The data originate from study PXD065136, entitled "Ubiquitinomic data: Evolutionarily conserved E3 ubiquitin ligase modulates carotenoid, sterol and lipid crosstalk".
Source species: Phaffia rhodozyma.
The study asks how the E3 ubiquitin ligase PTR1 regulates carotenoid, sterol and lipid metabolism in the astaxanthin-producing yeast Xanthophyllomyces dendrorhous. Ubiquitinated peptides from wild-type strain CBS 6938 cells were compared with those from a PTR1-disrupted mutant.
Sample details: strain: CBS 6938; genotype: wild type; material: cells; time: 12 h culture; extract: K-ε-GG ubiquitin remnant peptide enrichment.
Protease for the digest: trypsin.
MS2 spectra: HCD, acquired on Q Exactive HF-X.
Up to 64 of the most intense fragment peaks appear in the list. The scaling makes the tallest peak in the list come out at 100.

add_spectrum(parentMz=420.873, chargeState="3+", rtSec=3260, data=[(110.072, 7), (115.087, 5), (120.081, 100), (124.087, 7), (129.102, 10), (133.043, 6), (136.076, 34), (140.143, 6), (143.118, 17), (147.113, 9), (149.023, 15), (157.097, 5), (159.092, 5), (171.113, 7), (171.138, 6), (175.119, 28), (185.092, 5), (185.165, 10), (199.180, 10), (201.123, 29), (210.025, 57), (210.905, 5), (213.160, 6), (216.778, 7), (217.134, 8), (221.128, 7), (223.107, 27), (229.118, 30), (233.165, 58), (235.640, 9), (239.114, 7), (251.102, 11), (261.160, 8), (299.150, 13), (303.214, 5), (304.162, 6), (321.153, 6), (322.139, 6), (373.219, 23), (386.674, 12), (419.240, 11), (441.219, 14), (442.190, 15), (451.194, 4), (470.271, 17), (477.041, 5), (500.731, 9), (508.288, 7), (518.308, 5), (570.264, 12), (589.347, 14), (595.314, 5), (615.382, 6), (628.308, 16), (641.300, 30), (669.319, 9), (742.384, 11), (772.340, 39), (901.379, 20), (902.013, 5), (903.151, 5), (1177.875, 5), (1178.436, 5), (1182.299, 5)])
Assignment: FIVEMAEHER (confidence 99%)
Species: Phaffia rhodozyma
Neutral mass: 1259.597 Da
Peaks accounted for: 175.12 is y1, 304.16 is y2, 441.22 is y3, 570.26 is y4, 641.30 is y5, 321.15 is y5^2, 772.34 is y6, 386.67 is y6^2, 901.38 is y7, 451.19 is y7^2, 500.73 is y8^2, 261.16 is b2, 442.19 is y7-H2O^2, 233.17 is a2, 185.17 is int IV-CO, 201.12 is int VE-CO, 213.16 is int IV, 229.12 is int VE, 110.07 is immonium H, 120.08 is immonium F